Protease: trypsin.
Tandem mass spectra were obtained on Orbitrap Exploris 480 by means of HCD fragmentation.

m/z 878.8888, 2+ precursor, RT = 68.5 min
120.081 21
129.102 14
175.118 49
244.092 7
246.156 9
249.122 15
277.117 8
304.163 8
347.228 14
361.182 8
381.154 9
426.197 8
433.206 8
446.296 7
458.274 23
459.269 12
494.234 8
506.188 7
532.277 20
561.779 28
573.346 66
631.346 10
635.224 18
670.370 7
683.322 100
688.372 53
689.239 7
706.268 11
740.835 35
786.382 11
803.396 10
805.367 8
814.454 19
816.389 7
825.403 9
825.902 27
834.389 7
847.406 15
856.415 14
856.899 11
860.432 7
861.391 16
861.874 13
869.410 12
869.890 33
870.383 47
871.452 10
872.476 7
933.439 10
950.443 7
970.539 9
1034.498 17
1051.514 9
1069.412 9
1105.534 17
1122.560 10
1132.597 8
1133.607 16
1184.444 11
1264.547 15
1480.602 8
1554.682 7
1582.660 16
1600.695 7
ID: FEDNEATFDDLRER (near certain, 99%)
Elemental formula: C74H109N21O29
Mass error: -4.0 ppm
Share of listed intensity explained: 62%
Cleavages seen: 11 of 13
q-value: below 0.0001
Protein: DUF1993 domain-containing protein (RL4656, Q1MAA0)
Position in protein: 79-92
Neutral mass: 1755.763 Da
Residues the ladder does not order: T7-F8, L11-R12
Fragment ions:
  175.12 y1
  304.16 y2
  573.35 y4
  688.37 y5
  803.40 y6
  1051.51 y8
  1122.56 y9
  561.78 y9^2+
  683.32 y11^2+
  740.84 y12^2+
  805.37 y13^2+
  277.12 b2
  506.19 b4
  635.22 b5
  706.27 b6
  1069.41 b9
  1184.44 b10
  1582.66 b13
  670.37 y5-H2O
  786.38 y6-NH3
  933.44 y7-NH3
  1034.50 y8-NH3
  1105.53 y9-NH3
  689.24 b6-NH3
  249.12 a2
  869.89 parent-H2O^2+
  870.38 parent-NH3^2+
  244.09 internal NE
  120.08 immonium F